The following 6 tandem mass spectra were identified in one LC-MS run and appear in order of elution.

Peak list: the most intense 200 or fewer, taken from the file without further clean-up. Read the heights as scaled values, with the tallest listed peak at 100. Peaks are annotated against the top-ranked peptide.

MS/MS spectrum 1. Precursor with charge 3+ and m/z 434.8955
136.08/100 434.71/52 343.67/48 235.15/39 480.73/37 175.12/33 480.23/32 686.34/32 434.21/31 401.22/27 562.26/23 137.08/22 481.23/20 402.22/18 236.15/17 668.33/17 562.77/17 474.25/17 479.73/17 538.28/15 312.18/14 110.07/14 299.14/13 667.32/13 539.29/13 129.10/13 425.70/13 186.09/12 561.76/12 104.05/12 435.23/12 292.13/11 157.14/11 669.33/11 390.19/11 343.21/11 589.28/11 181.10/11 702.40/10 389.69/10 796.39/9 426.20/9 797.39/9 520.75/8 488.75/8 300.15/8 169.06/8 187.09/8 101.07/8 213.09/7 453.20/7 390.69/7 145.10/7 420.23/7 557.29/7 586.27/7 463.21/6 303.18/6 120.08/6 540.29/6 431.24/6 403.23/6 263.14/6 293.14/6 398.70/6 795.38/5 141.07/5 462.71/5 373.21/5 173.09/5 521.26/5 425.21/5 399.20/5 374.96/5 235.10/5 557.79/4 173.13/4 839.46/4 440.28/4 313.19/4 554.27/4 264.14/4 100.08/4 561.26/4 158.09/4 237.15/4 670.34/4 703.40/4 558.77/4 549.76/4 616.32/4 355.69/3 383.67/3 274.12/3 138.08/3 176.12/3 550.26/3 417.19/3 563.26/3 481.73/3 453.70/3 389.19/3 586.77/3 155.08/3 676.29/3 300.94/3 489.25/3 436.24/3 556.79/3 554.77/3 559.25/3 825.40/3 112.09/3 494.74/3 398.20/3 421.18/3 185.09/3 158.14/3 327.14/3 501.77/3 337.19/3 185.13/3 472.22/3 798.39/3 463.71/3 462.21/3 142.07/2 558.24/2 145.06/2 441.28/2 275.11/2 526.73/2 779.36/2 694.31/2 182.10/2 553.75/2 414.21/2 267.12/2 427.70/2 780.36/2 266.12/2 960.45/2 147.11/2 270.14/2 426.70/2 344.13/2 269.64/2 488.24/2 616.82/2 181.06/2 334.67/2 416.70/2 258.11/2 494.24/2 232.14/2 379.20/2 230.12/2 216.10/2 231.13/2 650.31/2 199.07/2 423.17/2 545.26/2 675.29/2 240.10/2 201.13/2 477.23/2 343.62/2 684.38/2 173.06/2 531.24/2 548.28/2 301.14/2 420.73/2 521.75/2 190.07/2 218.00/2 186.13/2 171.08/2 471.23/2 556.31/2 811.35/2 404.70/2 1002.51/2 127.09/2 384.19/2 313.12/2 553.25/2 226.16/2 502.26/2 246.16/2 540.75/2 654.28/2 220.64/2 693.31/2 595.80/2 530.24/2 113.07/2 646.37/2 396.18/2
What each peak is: y1+ at 175.12, y2+ at 232.14, y3+ at 303.18, y4+ at 431.24, y7+ at 702.40, y8+ at 839.46, y8++ at 420.23, y9++ at 501.77, y11++ at 616.32, b2+ at 173.09, y1-NH3+ at 158.09, y4-NH3+ at 414.21, y10-H2O++ at 556.79, y10-NH3++ at 557.29, b2-H2O+ at 155.08, a2+ at 145.10, internal TQYH at 530.24, Imm-Q at 101.07, Imm-H at 110.07, Imm-R-NH3 at 112.09, Imm-Y at 136.08, Imm-Y isotope at 137.08, Imm-Y 2nd isotope at 138.08, y1+ isotope at 176.12, y8++ isotope at 420.73, y9++ isotope at 502.26, y10-NH3++ isotope at 557.79, y11++ isotope at 616.82, y7+ isotope at 703.40
Hits:
* ATQYHGTLQAGR - 0.99
Modifications: none | Elemental formula: C55H87N19O18 | Matched intensity: 20% | Protein match: 8-oxo-dGTP diphosphatase (KII88_04365, A0AB35FYL2) | Species: Leuconostoc gelidum

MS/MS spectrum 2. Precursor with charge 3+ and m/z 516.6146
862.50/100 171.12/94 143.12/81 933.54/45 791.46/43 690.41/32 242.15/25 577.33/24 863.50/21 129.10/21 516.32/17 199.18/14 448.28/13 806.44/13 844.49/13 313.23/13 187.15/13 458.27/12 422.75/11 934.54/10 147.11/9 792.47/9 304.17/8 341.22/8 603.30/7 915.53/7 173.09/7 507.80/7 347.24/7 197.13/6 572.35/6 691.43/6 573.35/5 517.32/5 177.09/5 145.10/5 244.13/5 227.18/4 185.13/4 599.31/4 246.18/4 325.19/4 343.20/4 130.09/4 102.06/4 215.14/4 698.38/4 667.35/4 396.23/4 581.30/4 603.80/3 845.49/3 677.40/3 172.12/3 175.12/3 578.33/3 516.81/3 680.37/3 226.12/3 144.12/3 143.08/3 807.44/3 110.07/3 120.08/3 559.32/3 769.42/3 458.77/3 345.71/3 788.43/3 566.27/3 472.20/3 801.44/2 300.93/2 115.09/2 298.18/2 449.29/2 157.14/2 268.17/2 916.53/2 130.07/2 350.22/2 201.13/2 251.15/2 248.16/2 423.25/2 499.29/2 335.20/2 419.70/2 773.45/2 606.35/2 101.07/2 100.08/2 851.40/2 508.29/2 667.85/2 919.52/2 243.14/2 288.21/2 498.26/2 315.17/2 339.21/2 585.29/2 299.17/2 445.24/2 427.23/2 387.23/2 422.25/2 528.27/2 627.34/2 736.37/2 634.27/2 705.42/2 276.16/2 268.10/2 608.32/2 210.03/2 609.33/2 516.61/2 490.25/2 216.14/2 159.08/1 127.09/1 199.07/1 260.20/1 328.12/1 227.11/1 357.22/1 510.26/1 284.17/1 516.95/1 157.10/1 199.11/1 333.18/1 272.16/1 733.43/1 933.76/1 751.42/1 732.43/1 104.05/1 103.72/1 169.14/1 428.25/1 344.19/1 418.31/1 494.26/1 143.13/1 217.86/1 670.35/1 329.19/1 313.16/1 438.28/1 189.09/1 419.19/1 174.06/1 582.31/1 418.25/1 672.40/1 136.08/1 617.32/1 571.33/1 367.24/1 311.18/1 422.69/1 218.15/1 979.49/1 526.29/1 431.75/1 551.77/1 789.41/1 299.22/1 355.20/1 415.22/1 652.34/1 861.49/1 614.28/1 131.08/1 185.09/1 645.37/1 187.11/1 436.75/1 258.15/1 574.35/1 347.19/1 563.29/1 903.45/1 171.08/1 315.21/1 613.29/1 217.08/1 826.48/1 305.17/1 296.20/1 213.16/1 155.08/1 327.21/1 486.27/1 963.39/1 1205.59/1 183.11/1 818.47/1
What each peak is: y1+ at 175.12, y2+ at 304.17, y3+ at 419.19, y4+ at 566.27, y6+ at 736.37, y7+ at 851.40, y8+ at 979.49, y8++ at 490.25, y10+ at 1205.59, y10++ at 603.30, y11++ at 667.35, y11+++ at 445.24, b2+ at 215.14, b2-H2O+ at 197.13, a2+ at 187.15, prec+++ at 516.61, Imm-E at 102.06, Imm-F at 120.08, y2+ isotope at 305.17, prec+++ isotope at 516.95, y10++ isotope at 603.80, y11++ isotope at 667.85
Hits:
* TLKPEKDGLFDER - 0.90
Modifications: none | Elemental formula: C68H110N18O23 | Matched intensity: 7%
Apparently also in the isolation window: VAATLETTVK [z=2] - y1+ at 147.11, b2+ at 171.12, b3+ at 242.15, y2+ at 246.18, b4+ at 343.20, y3+ at 347.24, y4+ at 448.28, y5+ at 577.33, y6+ at 690.41, y7+ at 791.46, y8+ at 862.50, y9+ at 933.54

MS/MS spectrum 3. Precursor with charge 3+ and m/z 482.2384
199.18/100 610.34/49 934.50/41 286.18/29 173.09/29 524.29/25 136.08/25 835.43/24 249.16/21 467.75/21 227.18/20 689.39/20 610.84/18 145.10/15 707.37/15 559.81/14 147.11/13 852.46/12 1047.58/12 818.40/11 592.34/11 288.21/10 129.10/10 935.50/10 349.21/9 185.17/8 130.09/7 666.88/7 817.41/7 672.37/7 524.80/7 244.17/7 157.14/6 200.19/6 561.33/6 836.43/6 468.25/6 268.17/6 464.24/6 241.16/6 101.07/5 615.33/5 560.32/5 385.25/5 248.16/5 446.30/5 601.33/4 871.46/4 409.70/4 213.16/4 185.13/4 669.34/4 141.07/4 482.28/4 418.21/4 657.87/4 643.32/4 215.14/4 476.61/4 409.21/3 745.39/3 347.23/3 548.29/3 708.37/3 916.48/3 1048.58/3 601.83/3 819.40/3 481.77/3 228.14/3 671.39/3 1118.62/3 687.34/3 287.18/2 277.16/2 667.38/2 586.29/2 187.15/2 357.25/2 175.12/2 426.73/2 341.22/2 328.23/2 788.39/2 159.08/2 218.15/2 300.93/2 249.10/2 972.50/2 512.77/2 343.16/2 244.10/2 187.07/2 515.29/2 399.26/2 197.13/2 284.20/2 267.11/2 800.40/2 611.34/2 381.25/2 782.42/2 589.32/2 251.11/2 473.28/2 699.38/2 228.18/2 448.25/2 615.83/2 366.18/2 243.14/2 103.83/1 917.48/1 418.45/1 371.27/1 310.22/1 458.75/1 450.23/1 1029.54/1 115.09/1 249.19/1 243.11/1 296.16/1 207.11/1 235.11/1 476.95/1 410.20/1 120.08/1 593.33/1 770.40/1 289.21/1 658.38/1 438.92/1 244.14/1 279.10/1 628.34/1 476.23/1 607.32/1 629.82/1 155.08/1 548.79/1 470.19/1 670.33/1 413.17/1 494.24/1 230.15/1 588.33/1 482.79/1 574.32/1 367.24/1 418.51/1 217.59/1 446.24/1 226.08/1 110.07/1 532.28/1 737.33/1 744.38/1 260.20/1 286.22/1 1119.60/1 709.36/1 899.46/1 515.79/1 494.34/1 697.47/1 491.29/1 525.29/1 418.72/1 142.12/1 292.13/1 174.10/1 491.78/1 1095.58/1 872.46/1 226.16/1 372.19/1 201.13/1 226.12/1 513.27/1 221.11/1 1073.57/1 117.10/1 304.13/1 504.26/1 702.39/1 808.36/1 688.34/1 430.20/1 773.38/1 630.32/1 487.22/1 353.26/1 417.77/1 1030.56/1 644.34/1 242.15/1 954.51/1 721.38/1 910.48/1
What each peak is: y1+ at 175.12, y2+ at 288.21, y4+ at 532.28, y5+ at 669.34, y6+ at 782.42, y7+ at 910.48, y8++ at 512.77, y9++ at 548.29, y10++ at 629.82, y11++ at 687.34, b2+ at 187.07, y8-NH3++ at 504.26, a2+ at 159.08, prec-H2O+++ at 476.23, Imm-Q at 101.07, Imm-H at 110.07, Imm-Y at 136.08, y2+ isotope at 289.21, y8++ isotope at 513.27, y9++ isotope at 548.79, y10++ isotope at 630.32
Hits:
* ADYANQLHEDLR - 0.90
Modifications: none | Elemental formula: C61H93N19O22 | Matched intensity: 7% | Protein match: Small ribosomal subunit protein uS3 (rpsC, A0AB35G0I9) | Species: Leuconostoc gelidum
Apparently also in the isolation window: LITAIVQDKDTTK [z=3] - y1+ at 147.11, b2+ at 227.18, y2+ at 248.16, b3+ at 328.23, y3+ at 349.21, b4+ at 399.26, y4+ at 464.24, y5+ at 592.34, y6+ at 707.37, y7+ at 835.43, y8+ at 934.50, y9+ at 1047.58, y10+ at 1118.62

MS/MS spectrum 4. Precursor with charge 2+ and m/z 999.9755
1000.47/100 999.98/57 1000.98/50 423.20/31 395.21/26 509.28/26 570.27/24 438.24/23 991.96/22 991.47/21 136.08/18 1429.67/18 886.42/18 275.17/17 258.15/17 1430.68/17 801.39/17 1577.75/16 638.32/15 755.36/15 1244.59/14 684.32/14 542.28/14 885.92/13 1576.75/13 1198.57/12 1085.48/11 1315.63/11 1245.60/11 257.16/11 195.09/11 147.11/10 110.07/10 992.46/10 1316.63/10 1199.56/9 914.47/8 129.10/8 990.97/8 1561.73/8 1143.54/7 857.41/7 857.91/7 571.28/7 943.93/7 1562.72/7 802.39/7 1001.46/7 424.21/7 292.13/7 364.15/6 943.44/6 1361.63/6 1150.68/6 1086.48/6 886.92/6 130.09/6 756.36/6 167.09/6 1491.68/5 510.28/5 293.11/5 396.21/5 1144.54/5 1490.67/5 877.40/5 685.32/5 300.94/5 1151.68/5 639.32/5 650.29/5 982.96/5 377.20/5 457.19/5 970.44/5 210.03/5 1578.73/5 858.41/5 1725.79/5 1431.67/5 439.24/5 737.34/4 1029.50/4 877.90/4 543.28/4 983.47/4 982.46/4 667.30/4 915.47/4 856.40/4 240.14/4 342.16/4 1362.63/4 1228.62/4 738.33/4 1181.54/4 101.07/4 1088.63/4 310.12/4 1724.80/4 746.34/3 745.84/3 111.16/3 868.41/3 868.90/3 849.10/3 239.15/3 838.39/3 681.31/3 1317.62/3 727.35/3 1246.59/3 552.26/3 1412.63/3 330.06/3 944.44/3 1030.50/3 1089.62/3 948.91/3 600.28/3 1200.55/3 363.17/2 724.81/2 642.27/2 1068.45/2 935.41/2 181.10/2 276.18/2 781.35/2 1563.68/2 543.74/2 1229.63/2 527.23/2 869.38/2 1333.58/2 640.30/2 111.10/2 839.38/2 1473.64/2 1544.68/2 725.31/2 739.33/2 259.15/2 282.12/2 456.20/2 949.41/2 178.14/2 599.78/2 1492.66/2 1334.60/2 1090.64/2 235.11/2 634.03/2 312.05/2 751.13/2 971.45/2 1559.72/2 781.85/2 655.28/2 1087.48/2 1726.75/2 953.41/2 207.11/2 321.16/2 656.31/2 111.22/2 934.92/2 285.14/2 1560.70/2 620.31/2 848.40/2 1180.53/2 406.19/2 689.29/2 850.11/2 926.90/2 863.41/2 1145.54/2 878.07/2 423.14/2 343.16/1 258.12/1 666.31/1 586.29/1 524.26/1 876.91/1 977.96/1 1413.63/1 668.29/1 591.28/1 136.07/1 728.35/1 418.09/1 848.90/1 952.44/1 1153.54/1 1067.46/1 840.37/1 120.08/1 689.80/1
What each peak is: y1+ at 147.11, y2+ at 275.17, y3+ at 438.24, y4+ at 509.28, y5+ at 638.32, y6+ at 801.39, y7+ at 914.47, y8+ at 1029.50, y9+ at 1143.54, y10+ at 1244.59, y11+ at 1315.63, y12+ at 1429.67, y13+ at 1576.75, y14++ at 857.41, y15++ at 885.92, y16++ at 943.44, b4+ at 423.20, b5+ at 570.27, b6+ at 684.32, b7+ at 755.36, b8+ at 856.40, b9+ at 970.44, b10+ at 1085.48, b11+ at 1198.57, b11++ at 599.78, b12+ at 1361.63, b13+ at 1490.67, b13++ at 745.84, b14++ at 781.35, y1-H2O+ at 129.10, y1-NH3+ at 130.09, y2-H2O+ at 257.16, y5-H2O+ at 620.31, y13-NH3+ at 1559.72, y14-H2O++ at 848.40, y15-H2O++ at 876.91, y15-NH3++ at 877.40, y16-NH3++ at 934.92, b5-H2O+ at 552.26, b6-H2O+ at 666.31, b6-NH3+ at 667.30, b8-H2O+ at 838.39, b8-NH3+ at 839.38, b9-H2O+ at 952.44, b10-H2O+ at 1067.46, b10-NH3+ at 1068.45, b11-NH3+ at 1181.54, b11-NH3++ at 591.28, b13-NH3+ at 1473.64, b14-NH3+ at 1544.68, a3+ at 258.15, a4+ at 395.21, a5+ at 542.28, prec-H2O++ at 990.97, prec-NH3++ at 991.47, prec++ at 999.98, internal GH-CO at 167.09, internal GH at 195.09, internal AY-CO at 207.11, internal AY at 235.11, internal HF at 285.14, internal YQ at 292.13, internal YE at 293.11, internal DGH at 310.12, internal GHF at 342.16, internal AYQ at 363.17, internal YEA at 364.15, internal GHFN at 456.20, internal DGHF at 457.19, Imm-Q at 101.07, Imm-H at 110.07, Imm-F at 120.08, Imm-Y at 136.08, a3+ isotope at 259.15, y2+ isotope at 276.18, internal GHF isotope at 343.16, a4+ isotope at 396.21, b4+ isotope at 424.21, y3+ isotope at 439.24, y4+ isotope at 510.28, a5+ isotope at 543.28, b5+ isotope at 571.28, b11++ isotope at 600.28, b6+ isotope at 685.32, b13++ isotope at 746.34, b7+ isotope at 756.36, b14++ isotope at 781.85, y6+ isotope at 802.39, y14-H2O++ isotope at 848.90, y14++ isotope at 857.91, y14++ 2nd isotope at 858.41, y15-NH3++ isotope at 877.90, y15++ isotope at 886.42, y15++ 2nd isotope at 886.92, y7+ isotope at 915.47, y16++ isotope at 943.93, y16++ 2nd isotope at 944.44, b9+ isotope at 971.45, prec-NH3++ isotope at 991.96, prec-NH3++ 2nd isotope at 992.46, prec++ isotope at 1000.47, prec++ 2nd isotope at 1000.98, b10+ isotope at 1086.48, b10+ 2nd isotope at 1087.48, y9+ isotope at 1144.54, y9+ 2nd isotope at 1145.54, b11+ isotope at 1199.56, y10+ isotope at 1245.60, y11+ isotope at 1316.63, y11+ 2nd isotope at 1317.62, b12+ isotope at 1362.63, y12+ isotope at 1430.68, y12+ 2nd isotope at 1431.67, b13+ isotope at 1491.68, y13+ isotope at 1577.75
Hits:
* IDGHFNATNDIYEAYQK - 0.99
Modifications: none | Elemental formula: C89H127N23O30 | Matched intensity: 82%

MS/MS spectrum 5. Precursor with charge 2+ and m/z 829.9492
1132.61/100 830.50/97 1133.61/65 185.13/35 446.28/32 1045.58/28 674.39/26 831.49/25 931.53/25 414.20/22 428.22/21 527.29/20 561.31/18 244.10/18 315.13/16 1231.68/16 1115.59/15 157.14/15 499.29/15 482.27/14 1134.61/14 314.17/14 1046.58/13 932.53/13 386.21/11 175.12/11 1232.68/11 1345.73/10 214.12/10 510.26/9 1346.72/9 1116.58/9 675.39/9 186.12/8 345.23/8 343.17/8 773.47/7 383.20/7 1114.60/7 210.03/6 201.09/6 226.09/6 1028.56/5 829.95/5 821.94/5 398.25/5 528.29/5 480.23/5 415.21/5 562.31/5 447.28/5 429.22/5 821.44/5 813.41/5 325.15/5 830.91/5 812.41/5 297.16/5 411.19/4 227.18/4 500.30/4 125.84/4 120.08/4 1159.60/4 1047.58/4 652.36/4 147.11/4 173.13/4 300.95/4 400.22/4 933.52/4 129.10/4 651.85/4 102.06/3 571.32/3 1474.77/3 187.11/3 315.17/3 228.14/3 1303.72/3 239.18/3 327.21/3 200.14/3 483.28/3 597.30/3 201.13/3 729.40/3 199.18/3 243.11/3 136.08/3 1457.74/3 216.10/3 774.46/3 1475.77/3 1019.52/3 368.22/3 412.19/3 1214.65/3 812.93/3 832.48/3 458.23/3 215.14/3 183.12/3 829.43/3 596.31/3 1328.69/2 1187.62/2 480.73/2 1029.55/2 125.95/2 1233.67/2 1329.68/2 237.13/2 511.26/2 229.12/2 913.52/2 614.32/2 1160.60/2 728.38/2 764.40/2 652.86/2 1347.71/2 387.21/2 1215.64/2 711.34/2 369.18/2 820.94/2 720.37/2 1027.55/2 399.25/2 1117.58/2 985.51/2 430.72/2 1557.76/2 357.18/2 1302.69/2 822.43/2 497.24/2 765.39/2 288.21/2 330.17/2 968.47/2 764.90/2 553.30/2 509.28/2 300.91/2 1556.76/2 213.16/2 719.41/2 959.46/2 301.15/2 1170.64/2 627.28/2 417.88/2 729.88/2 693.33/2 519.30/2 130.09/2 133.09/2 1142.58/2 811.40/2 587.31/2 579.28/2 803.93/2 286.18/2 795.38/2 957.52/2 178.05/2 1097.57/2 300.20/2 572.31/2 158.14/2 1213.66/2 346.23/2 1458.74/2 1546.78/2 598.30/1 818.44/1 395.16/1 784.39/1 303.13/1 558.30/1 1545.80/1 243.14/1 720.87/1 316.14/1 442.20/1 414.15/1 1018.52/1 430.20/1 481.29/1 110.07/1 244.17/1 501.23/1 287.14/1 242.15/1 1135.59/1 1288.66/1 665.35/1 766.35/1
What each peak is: y1+ at 175.12, y2+ at 288.21, y3+ at 345.23, y4+ at 446.28, y5+ at 561.31, y6+ at 674.39, y7+ at 773.47, y9+ at 931.53, y10+ at 1045.58, y11+ at 1132.61, y12+ at 1231.68, y13+ at 1345.73, y14+ at 1474.77, y15+ at 1545.80, b2+ at 185.13, b3+ at 314.17, b4+ at 428.22, b5+ at 527.29, b6+ at 614.32, b10+ at 985.51, y9-H2O+ at 913.52, y11-H2O+ at 1114.60, y11-NH3+ at 1115.59, y11-NH3++ at 558.30, y12-NH3+ at 1214.65, y13-NH3+ at 1328.69, y14-NH3+ at 1457.74, y15-H2O++ at 764.40, y15-NH3++ at 764.90, b5-H2O+ at 509.28, b5-NH3+ at 510.26, b6-H2O+ at 596.31, b6-NH3+ at 597.30, b7-NH3+ at 711.34, b8-H2O+ at 811.40, a2+ at 157.14, a3+ at 286.18, a4+ at 400.22, a5+ at 499.29, prec-H2O++ at 820.94, prec++ at 829.95, internal NV-CO at 186.12, internal VS at 187.11, internal AE at 201.09, internal LD-CO at 201.13, internal VL at 213.16, internal NV at 214.12, internal NT at 216.10, internal EN-H2O at 226.09, internal LD at 229.12, internal EN at 244.10, internal NVS at 301.15, internal SNT at 303.13, internal AEN at 315.13, internal ENV-H2O at 325.15, internal LDT at 330.17, internal ENV at 343.17, internal AENV at 414.20, Imm-E at 102.06, a2+ isotope at 158.14, internal AEN isotope at 316.14, internal AENV isotope at 415.21, b4+ isotope at 429.22, y4+ isotope at 447.28, a5+ isotope at 500.30, b5-NH3+ isotope at 511.26, b5+ isotope at 528.29, y5+ isotope at 562.31, b6-NH3+ isotope at 598.30, y6+ isotope at 675.39, y15-NH3++ isotope at 765.39, y9+ isotope at 932.53, y10+ isotope at 1046.58, y10+ 2nd isotope at 1047.58, y11-NH3+ isotope at 1116.58, y11-NH3+ 2nd isotope at 1117.58, y11+ isotope at 1133.61, y11+ 2nd isotope at 1134.61, y12+ isotope at 1232.68, y12+ 2nd isotope at 1233.67, y13-NH3+ isotope at 1329.68, y13+ isotope at 1346.72, y13+ 2nd isotope at 1347.71, y14-NH3+ isotope at 1458.74, y14+ isotope at 1475.77
Hits:
* IAENVSNTGVLDTGLR - 0.99
Modifications: none | Elemental formula: C69H119N21O26 | Matched intensity: 65% | Protein match: Exodeoxyribonuclease III (xth, A0AB35G034) | Species: Leuconostoc gelidum

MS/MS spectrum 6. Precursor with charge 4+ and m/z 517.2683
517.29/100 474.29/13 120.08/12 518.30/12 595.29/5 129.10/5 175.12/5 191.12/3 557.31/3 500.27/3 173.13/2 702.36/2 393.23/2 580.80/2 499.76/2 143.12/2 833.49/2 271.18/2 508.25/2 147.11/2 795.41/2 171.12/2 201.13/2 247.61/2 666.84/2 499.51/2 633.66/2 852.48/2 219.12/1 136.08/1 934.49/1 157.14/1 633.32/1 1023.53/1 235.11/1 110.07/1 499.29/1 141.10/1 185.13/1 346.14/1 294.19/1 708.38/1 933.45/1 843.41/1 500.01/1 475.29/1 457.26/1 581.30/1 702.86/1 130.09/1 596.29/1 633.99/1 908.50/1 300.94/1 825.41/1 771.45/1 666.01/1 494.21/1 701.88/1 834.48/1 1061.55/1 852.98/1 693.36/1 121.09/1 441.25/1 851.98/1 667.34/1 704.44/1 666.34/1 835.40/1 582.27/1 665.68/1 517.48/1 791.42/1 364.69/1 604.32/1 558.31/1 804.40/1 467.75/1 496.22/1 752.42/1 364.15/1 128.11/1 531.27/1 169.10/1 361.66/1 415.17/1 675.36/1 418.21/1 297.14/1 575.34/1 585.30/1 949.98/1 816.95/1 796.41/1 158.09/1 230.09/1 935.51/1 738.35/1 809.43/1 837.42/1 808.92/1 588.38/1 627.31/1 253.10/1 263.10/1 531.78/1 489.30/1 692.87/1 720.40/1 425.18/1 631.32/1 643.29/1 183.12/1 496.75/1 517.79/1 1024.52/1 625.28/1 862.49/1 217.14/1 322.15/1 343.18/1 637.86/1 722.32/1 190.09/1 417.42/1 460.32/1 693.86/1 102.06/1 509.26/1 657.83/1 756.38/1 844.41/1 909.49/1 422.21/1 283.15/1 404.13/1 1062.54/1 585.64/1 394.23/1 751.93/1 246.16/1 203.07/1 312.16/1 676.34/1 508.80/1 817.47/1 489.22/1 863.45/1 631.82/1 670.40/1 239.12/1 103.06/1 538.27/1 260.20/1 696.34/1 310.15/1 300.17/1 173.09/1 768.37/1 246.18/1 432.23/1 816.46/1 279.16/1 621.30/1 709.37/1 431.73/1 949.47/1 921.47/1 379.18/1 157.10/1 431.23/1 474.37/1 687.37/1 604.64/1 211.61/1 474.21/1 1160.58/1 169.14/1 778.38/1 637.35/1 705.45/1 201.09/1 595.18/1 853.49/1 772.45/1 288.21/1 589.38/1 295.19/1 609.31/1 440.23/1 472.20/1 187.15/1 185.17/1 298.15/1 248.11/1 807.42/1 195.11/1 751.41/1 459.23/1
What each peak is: y1+ at 147.11, y2+ at 294.19, y3+ at 441.25, y4+ at 604.32, y5+ at 675.36, y6+ at 804.40, y7+ at 933.45, y8+ at 1061.55, y8++ at 531.27, y10++ at 637.35, y11++ at 701.88, y12++ at 751.41, y13++ at 808.92, y14+++ at 585.30, y16++ at 949.47, y16+++ at 633.32, y17+++ at 665.68, y17++++ at 499.51, b2+ at 169.10, b13++ at 696.34, y1-H2O+ at 129.10, y1-NH3+ at 130.09, y11-H2O++ at 692.87, y11-NH3++ at 693.36, a2+ at 141.10, internal EAY-H2O at 346.14, internal EAY at 364.15, internal PSGHD at 494.21, Imm-E at 102.06, Imm-H at 110.07, Imm-F at 120.08, Imm-Y at 136.08, Imm-F isotope at 121.09, y2+ isotope at 295.19, y17++++ isotope at 499.76, y17++++ 2nd isotope at 500.01, y8++ isotope at 531.78, y14+++ isotope at 585.64, y16+++ isotope at 633.66, y16+++ 2nd isotope at 633.99, y17+++ isotope at 666.01, y17+++ 2nd isotope at 666.34, y11-NH3++ isotope at 693.86, y13++ isotope at 809.43, y16++ isotope at 949.98, y8+ isotope at 1062.54
Hits:
* APSGHDVELVKEEAYFFK - 0.99
Modifications: none | Elemental formula: C96H140N22O29 | Matched intensity: 18%

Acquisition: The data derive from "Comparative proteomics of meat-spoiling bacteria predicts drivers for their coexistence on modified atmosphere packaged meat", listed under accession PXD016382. Experimental condition: material: bacterial cells; medium: meat simulation medium; time: exponential growth phase. Digestion of the proteins employed trypsin. Peptides were fragmented with HCD and the spectra were recorded on Q Exactive HF-X.